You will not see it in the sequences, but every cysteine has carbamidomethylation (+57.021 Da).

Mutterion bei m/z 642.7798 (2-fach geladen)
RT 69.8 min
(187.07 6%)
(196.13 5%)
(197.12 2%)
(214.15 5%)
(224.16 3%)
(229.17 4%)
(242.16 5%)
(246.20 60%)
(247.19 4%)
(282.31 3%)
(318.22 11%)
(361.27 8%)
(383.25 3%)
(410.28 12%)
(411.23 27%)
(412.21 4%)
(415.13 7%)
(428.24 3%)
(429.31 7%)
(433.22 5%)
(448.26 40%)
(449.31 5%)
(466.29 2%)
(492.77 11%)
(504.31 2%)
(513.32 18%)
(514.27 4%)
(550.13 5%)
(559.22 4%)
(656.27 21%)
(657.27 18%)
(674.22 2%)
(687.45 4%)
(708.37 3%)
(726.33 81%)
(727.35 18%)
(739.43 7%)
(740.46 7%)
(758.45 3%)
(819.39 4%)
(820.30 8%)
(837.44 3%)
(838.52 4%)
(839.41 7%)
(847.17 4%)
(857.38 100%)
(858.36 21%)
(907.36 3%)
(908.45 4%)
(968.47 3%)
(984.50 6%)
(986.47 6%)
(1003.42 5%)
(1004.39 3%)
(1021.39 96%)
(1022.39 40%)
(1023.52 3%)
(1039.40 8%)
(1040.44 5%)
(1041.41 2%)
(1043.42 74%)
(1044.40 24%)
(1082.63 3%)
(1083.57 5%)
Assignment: QIGEMDYSDAR (very strong)
Mods: none
Elemental formula: C52H81N15O21S
Precursor mass error: -0.1 ppm
Cleavages seen: 8 of 10
Taxon: Bdellovibrio bacteriovorus
Observed mass: 1283.545 Da
Fragment ions:
- y2+ +AR, 246.20
- y3+ +D, 361.27
- y4+ +S, 448.26
- y6+ +DY, 726.33
- y7+ +M, 857.38
- y7++, 429.31
- y8+ +E, 986.47
- y9+ +G, 1043.42
- b2+ +QI, 242.16
- b4+ +GE, 428.24
- b5+ +M, 559.22
- b6+ +D, 674.22
- b7+ +Y, 837.44
- b9+ +SD, 1039.40
- y2-NH3+, 229.17
- y6-H2O+, 708.37
- y7-H2O+, 839.41
- y8-H2O+, 968.47
- y9-H2O++, 513.32
- b2-H2O+, 224.16
- b3-NH3+, 282.31
- b4-H2O+, 410.28
- b4-NH3+, 411.23
- b6-H2O+, 656.27
- b7-H2O+, 819.39
- b7-NH3+, 820.30
- b8-NH3+, 907.36
- b9-H2O+, 1021.39
- a2+, 214.15
- b4-NH3+ isotope, 412.21
- y4+ isotope, 449.31
- y6+ isotope, 727.35
- y7+ isotope, 858.36
- b9-H2O+ isotope, 1022.39
- b9+ isotope, 1040.44
- y9+ isotope, 1044.40

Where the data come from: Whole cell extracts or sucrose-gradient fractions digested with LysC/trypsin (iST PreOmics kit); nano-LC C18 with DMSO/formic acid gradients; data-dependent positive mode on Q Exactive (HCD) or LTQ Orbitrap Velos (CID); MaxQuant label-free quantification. Sample details: organism: Bdellovibrio bacteriovorus; material: cells; extract: sucrose gradient top fraction (soluble cytosolic proteins); method: LTQ Orbitrap Velos, CID, 120 min stepped gradient. Proteins were subjected to digestion with trypsin. Fragmentation technique: CID. Fragment tolerance: 0.5 m/z.